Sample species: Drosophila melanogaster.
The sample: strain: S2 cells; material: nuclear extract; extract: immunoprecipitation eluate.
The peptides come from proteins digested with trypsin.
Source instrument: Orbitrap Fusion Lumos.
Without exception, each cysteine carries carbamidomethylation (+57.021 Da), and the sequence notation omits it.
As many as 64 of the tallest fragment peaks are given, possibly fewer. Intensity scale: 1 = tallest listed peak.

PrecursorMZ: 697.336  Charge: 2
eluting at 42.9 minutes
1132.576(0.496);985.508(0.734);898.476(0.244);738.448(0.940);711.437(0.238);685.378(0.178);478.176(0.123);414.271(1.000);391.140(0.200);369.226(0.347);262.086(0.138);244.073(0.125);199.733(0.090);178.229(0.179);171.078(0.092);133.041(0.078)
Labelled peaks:
a1: 133.041
b2-H2O: 244.073
b2: 262.086
b3-H2O: 391.140
y4: 414.271
b4-H2O: 478.176
y7: 738.448
y8: 898.476
y9: 985.508
y10: 1132.576
Best candidate: CTFSCPQVPGLK
Confidence: 90%
Calculated monoisotopic mass: 1392.6530 Da | Intensity explained: 78% | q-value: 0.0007 | Protein match: Hemolectin (Hml, Q9U5D0) | Position in protein: 355-366 | Neutral mass: 1392.657 Da | Order not fixed by the main ion series: C1-T2, P6-V8, P9-K12